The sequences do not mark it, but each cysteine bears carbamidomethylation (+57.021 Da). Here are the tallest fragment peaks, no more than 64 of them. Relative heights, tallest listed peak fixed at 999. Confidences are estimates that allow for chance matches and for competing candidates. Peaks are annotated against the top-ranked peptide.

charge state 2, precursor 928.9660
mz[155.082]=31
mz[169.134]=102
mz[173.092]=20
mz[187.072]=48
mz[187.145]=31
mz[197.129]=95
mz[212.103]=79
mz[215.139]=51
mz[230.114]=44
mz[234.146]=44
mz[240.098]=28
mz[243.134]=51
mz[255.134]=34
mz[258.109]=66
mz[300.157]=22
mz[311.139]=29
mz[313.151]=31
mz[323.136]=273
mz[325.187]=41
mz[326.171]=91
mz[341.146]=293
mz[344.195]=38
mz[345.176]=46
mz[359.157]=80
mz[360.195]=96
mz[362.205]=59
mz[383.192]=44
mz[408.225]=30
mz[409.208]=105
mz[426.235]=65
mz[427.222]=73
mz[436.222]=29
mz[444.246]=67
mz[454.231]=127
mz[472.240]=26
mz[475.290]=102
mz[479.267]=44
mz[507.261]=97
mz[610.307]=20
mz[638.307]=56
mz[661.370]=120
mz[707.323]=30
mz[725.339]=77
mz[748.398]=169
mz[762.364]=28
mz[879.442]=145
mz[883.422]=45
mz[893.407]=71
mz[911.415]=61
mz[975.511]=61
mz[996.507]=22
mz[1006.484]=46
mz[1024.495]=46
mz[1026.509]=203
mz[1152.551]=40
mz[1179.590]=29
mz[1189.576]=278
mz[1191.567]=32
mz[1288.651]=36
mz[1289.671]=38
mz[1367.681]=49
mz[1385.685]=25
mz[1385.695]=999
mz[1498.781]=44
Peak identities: 155.082 (internal AT-18) | 169.134 (internal PV-28) | 173.092 (internal AT) | 187.072 (b2) | 187.145 (internal TL-28) | 197.129 (internal PV) | 215.139 (internal TL) | 230.114 (a3) | 234.146 (y2) | 240.098 (b3-18) | 258.109 (b3) | 311.139 (internal YF) | 341.146 (b4-18) | 344.195 (y3-18) | 345.176 (y3-17) | 359.157 (b4) | 360.195 (internal PVY) | 362.205 (y3) | 444.246 (a5) | 454.231 (b5-18) | 472.240 (b5) | 475.290 (y4) | 507.261 (internal PVYF) | 638.307 (internal PVYFM) | 661.370 (y5) | 725.339 (internal PVYFMS) | 748.398 (y6) | 879.442 (y7) | 1026.509 (y8) | 1189.576 (y9) | 1288.651 (y10) | 1367.681 (y11-18) | 1385.695 (y11) | 1498.781 (y12)
Proposed peptides:
- EGATLPVYFMSWLQSK (prob. 99%)
PTMs: none
Matched intensity: 70%
Bonds covered: 13 of 15
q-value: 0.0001
Source protein: MICOS complex subunit MIC60 (LOC113494706, A0A7E5VKW5)
Taxon: Trichoplusia ni
Observed mass: 1855.917 Da
Residues whose order the peaks leave open: E1-G2, S15-K16

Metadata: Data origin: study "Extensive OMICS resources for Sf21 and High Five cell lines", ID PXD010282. Species in the dataset: Spodoptera frugiperda and Trichoplusia ni. Digest: trypsin. The software merged each recognised isotope cluster into one peak at charge 1.